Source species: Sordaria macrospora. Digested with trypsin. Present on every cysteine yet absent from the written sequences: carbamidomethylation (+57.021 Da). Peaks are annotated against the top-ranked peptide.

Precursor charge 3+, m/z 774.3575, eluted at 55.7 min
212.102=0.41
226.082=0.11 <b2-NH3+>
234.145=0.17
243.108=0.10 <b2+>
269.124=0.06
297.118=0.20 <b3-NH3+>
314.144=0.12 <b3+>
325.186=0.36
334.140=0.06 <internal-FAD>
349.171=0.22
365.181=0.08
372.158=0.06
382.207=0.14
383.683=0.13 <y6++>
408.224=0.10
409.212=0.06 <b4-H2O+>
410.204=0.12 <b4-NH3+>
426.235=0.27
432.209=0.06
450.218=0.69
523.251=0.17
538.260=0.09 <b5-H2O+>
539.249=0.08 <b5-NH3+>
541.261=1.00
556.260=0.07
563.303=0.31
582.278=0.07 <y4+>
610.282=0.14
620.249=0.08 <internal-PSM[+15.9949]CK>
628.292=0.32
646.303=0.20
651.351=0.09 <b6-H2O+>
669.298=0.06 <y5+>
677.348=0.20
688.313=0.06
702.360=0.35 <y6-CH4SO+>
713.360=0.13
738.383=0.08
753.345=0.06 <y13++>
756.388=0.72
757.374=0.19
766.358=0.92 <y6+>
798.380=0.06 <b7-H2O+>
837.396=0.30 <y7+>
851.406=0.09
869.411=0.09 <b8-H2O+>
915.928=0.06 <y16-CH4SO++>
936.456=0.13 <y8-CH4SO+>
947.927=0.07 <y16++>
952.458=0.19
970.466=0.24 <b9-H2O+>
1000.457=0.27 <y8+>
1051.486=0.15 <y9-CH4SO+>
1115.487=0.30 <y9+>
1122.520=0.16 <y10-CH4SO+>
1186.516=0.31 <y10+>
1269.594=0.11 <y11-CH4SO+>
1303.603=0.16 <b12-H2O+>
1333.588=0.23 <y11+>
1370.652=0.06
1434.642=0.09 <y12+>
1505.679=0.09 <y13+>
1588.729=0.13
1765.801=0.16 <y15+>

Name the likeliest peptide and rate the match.
QNALELM[+15.9949]ATFADYAPSM[+15.9949]CKK
Probability correct: 0.99

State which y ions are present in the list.
y4, y5, y6, y7, y8, y9, y10, y11, y12, y13, y15 and y16.

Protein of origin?
Importin N-terminal domain-containing protein (SMACR_03526, A0A8S9A677), residues 286 to 305.

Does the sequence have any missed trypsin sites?
1, C-terminal to K19.